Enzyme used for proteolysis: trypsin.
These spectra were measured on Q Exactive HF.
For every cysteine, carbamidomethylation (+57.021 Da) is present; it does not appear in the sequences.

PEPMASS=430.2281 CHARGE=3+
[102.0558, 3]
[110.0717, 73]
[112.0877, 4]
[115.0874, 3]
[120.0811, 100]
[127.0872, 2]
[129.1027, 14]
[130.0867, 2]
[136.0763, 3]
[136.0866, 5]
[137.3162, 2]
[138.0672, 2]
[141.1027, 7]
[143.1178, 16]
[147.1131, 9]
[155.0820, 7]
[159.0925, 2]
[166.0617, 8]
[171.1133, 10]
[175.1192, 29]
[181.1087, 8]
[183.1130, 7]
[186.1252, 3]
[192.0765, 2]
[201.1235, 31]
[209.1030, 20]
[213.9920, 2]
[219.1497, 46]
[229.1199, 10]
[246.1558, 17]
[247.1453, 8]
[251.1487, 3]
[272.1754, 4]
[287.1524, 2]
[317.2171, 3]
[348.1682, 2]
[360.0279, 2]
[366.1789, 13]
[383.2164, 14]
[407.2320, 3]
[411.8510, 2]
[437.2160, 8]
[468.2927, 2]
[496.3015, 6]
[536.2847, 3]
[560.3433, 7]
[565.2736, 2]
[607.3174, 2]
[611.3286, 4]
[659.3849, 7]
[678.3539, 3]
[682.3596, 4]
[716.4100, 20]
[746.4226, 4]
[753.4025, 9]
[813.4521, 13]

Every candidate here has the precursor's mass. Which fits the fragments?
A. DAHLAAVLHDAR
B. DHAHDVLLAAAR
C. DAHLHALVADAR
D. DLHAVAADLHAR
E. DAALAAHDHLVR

Best fit: D

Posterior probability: 90%
Fragment assignments: 175.1192 is y1 | 246.1558 is y2 | 383.2164 is y3 | 496.3015 is y4 | 611.3286 is y5 | 682.3596 is y6 | 753.4025 is y7 | 229.1199 is b2 | 366.1789 is b3 | 437.2160 is b4 | 536.2847 is b5 | 607.3174 is b6 | 678.3539 is b7 | 348.1682 is b3-H2O | 201.1235 is a2 | 110.0717 is imm(H) | 112.0877 is imm(R-NH3)